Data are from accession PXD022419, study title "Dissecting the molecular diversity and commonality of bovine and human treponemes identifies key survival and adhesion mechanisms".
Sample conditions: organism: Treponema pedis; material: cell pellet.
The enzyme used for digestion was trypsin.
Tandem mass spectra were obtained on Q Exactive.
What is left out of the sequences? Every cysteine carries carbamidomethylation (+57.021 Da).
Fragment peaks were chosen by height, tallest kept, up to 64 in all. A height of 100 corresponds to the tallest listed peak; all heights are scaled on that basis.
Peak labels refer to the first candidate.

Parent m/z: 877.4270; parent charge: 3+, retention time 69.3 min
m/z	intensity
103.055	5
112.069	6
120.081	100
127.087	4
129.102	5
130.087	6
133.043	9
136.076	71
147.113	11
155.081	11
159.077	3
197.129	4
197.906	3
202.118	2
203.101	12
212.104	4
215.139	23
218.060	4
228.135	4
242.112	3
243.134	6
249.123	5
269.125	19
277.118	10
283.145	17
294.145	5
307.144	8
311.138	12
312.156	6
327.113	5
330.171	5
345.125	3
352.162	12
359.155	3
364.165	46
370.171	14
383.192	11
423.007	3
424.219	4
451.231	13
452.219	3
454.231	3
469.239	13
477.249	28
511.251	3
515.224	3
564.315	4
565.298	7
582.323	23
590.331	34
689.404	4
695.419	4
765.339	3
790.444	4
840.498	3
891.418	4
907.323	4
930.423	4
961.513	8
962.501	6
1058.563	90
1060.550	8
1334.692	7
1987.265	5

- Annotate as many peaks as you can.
  y1 +K at 147.113 | y2 +C at 307.144 | y3 +G at 364.165 | y4 +I at 477.249 | y5 +L at 590.331 | y6 +V at 689.404 | y7 +T at 790.444 | y9 +GN at 961.513 | y10 +P at 1058.563 | y12 +FE at 1334.692 | b2 +EI at 243.134 | b3 +S at 330.171 | y1-H2O at 129.102 | y1-NH3 at 130.087 | b3-H2O at 312.156 | b4-H2O at 383.192 | b5-H2O at 454.231 | b6-H2O at 511.251 | a2 at 215.139 | int GP-CO at 127.087 | int GP at 155.081 | int SA at 159.077 | int GC at 218.060 | int GPS at 242.112 | int FE-CO at 249.123 | int PGN at 269.125 | int FE at 277.118 | int FY-CO at 283.145 | int FY at 311.138 | int PSC-H2O at 327.113 | int PSC at 345.125 | int PGNT at 370.171 | int PGNTV at 469.239 | int PGNTVL at 582.323 | F immonium at 120.081 | C(cam) immonium at 133.043 | Y immonium at 136.076

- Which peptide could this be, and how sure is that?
  EISAAGPSCIFYFEPGNTVLIGCK (confidence 0.99)

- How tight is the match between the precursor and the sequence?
  m/z (calc) = 877.4258; error = +1.3 ppm.

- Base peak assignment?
  The signal at m/z 120.081 is annotated F immonium: the immonium ion of phenylalanine.

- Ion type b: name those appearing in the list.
  b2 and b3.

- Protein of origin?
  Lipoprotein (TPE_1551, S6A431, Treponema pedis), residues 226 to 249.